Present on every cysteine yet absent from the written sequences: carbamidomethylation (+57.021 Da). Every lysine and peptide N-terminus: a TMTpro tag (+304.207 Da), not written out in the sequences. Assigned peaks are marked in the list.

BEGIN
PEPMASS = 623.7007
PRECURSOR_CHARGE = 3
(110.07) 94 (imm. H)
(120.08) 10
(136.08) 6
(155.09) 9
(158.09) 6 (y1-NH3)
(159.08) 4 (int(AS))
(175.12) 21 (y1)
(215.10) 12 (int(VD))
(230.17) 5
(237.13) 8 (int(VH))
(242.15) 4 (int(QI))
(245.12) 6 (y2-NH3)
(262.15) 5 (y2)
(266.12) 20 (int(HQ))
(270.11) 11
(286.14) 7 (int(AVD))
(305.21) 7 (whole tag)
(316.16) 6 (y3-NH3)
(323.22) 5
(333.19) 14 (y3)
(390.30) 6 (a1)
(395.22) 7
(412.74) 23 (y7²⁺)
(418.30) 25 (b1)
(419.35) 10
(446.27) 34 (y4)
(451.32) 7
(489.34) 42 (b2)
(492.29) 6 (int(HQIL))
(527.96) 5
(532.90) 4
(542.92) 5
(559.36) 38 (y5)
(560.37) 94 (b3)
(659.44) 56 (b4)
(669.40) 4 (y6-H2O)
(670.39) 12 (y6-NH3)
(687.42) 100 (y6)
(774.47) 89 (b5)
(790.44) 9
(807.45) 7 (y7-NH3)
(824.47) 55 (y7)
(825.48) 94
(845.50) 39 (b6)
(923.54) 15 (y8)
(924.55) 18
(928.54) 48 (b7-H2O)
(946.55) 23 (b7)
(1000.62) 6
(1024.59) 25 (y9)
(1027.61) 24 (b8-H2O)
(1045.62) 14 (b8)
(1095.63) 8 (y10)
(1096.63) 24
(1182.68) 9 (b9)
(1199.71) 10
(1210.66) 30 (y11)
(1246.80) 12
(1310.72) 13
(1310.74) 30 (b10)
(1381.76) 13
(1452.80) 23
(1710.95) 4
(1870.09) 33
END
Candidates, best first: {"LAAVDATVHQILASR": "almost certain, 99%"}
Elemental formula: C76[13C]7H142N22[15N]2O24
Calculated mass: 1868.0804 Da
Precursor error: -0.1 ppm
Matched intensity: 76%
Protein match: Protein disulfide-isomerase A6 (PDIA6, A0A9F2MXG3)
Location: 224-238
Neutral mass: 1868.080 Da
Residues whose order the peaks leave open: none

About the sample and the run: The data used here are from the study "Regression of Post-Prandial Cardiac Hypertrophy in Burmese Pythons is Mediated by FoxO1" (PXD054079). The sample was obtained from Python bivittatus. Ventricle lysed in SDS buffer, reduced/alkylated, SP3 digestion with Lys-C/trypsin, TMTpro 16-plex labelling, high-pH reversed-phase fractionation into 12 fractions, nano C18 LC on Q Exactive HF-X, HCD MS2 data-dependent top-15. Sample conditions: material: heart ventricle tissue; mixed: pooled feeding timepoints (TMT multiplex). Digest: trypsin. Run on Q Exactive HF-X. Note that fragments of known charge are reported as if singly charged.